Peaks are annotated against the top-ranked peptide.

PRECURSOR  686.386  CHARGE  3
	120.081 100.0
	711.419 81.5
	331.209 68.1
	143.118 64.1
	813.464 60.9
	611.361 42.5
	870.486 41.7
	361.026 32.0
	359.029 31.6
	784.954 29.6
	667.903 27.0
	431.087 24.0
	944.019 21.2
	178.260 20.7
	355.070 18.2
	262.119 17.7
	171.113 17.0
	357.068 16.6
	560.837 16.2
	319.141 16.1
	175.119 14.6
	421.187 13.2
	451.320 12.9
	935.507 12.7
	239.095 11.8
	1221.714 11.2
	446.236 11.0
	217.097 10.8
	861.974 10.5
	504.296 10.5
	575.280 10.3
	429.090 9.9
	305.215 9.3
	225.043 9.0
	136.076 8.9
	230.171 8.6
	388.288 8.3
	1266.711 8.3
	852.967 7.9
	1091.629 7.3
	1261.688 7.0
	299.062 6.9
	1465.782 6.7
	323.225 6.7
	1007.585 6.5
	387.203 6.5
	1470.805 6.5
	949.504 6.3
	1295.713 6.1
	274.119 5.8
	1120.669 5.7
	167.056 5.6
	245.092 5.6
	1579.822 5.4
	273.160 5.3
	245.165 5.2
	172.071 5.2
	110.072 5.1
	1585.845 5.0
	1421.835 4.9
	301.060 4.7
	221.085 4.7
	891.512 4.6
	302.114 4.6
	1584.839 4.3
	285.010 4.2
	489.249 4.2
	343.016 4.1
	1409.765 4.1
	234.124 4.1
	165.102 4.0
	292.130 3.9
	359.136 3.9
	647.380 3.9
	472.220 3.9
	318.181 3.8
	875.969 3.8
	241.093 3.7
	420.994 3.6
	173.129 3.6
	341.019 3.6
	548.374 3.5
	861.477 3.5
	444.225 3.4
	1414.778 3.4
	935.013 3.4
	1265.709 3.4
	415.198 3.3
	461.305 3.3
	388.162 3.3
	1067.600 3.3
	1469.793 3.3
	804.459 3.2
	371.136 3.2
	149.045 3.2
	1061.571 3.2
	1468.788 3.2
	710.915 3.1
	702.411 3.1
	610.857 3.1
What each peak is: immonium F (120.081), a2 (143.118), b2 (171.113), internal NG (172.071), y1 (175.119), internal FN-CO (234.124), internal FN (262.119), internal GFS-H2O (274.119), internal GFS (292.130), tag ion (305.215), b3 (318.181), internal FNG (319.141), y3 (331.209), b4-NH3 (415.198), y4 (446.236), b5-NH3 (472.220), b5 (489.249), y6²⁺ (504.296), y7²⁺ (560.837), y5 (575.280), y8²⁺ (611.361), y9²⁺ (667.903), y10-H2O²⁺ (702.411), y10²⁺ (711.419), y11²⁺ (784.954), y12-H2O²⁺ (804.459), y12²⁺ (813.464), y13-H2O²⁺ (861.477), y13-NH3²⁺ (861.974), y13²⁺ (870.486), y14-H2O²⁺ (935.013), y14-NH3²⁺ (935.507), y14²⁺ (944.019), y6 (1007.585), y7 (1120.669), y8 (1221.714), y10 (1421.835)
Assignment: GIFNGFSITLK[TMTpro]EDGVR
ID confidence: 99%
Backbone bonds with an ion: 13 of 15
Neutral mass: 2056.136 Da
Order not shown by the fragments: G1-I2, G14-V15

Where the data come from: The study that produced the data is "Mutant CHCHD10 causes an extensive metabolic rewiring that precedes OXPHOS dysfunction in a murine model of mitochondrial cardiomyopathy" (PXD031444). Sample source (organism): Mus musculus. Protease used: trypsin. Recorded with HCD fragmentation (instrument: Orbitrap Fusion Lumos).